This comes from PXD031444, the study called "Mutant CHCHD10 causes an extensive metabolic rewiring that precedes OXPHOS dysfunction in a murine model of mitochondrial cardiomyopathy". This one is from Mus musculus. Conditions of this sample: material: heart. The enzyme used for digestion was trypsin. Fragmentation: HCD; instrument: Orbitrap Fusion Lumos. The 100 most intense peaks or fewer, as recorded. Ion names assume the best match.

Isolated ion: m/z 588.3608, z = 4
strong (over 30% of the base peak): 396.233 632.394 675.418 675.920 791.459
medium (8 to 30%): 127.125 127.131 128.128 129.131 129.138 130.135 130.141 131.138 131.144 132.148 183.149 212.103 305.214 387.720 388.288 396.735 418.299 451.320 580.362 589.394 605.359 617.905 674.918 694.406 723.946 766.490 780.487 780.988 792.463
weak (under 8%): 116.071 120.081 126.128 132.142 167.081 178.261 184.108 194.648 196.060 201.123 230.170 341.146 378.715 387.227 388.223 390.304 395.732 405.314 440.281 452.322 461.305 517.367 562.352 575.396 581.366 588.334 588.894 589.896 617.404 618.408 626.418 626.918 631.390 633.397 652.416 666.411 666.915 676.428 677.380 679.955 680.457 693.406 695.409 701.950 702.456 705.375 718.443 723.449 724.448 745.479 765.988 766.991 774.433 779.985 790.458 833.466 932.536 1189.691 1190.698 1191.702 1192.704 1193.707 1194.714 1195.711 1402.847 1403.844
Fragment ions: y1 +K[TMTpro] 451.320, y2 +E 580.362, y3 +N 694.406, y4 +P 791.459, y4++ 396.233, b1 +[TMTpro]-L 418.299, b2 +V 517.367, b3 +D 632.394, b4 +I 745.479, b6++ +K[TMTpro]G 617.905, b7++ +D 675.418, b8++ +P 723.946, b9++ +I 780.487, y2-H2O 562.352, y3-NH3 677.380, y4-NH3 774.433, y4-H2O++ 387.227, y4-NH3++ 387.720, b7-H2O++ 666.411, a1 390.304, internal PN-CO 184.108, internal PN 212.103, internal PNE 341.146, internal K[TMTpro]GD 605.359, internal DIK[TMTpro]G 718.443, cleaved tag 305.214, tag reporter 126.128, tag reporter 127.125, tag reporter 127.131, tag reporter 128.128, tag reporter 129.131, tag reporter 129.138, tag reporter 130.135, tag reporter 130.141, tag reporter 131.138, tag reporter 131.144, tag reporter 132.142, tag reporter 132.148, y4-NH3++ isotope 388.223, y4++ isotope 396.735, y1 isotope 452.322, y2 isotope 581.366, b6++ isotope 618.408, b3 isotope 633.397, b7-H2O++ isotope 666.915, b7++ isotope 675.920, b7++ 2nd isotope 676.428, y3 isotope 695.409, b8++ isotope 724.448, b9++ isotope 780.988, y4 isotope 792.463
Putative peptide: [TMTpro]-LVDIK[TMTpro]GDPIPNEK[TMTpro], probability 0.99
Modified residues: a TMTpro tag on the N-terminus, a TMTpro tag on K5 and a TMTpro tag on K13
Chemical formula: C88[13C]21H183N19[15N]6O30
Precursor mass error: +2.2 ppm
Intensity explained: 78%
Bond coverage: 11 of 12
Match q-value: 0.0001
Precursor neutral mass: 2349.414 Da